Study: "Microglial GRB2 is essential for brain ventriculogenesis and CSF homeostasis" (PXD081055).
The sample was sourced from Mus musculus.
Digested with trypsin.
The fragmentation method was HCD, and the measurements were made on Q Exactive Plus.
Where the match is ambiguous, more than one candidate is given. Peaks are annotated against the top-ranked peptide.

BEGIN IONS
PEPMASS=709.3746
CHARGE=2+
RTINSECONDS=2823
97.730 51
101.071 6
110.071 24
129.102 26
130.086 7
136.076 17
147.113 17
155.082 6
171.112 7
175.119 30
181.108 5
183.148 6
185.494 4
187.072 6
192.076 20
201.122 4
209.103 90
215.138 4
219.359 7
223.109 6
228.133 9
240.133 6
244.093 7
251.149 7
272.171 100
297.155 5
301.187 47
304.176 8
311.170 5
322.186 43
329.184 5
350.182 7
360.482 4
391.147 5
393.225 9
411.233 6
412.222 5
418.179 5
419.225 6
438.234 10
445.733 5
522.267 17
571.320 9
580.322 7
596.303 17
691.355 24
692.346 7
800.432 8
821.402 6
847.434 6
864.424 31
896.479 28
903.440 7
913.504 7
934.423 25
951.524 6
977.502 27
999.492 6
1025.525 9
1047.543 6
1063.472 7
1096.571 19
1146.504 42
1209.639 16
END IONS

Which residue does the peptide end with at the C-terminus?
Lysine (K).

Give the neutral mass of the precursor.
1416.735 Da, which is the difference m/z − 1.00728 multiplied by 2.

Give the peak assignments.
- 101.07: Q immonium
- 110.07: H immonium
- 129.10: y1-H2O
- 130.09: y1-NH3
- 147.11: y1
- 181.11: a2
- 209.10: b2
- 297.16: int AQP
- 301.19: y3
- 304.18: b3-H2O
- 322.19: b3
- 393.23: b4
- 411.23: y4-H2O
- 412.22: y4-NH3
- 522.27: b5
- 571.32: y6
- 596.30: int PLDAAQ
- 847.43: b8
- 896.48: y9
- 1025.53: y10
- 1096.57: y11
- 1209.64: y12

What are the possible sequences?
AHLAEPLDAAQPGK
Confidence: 99%

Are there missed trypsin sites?
It has none.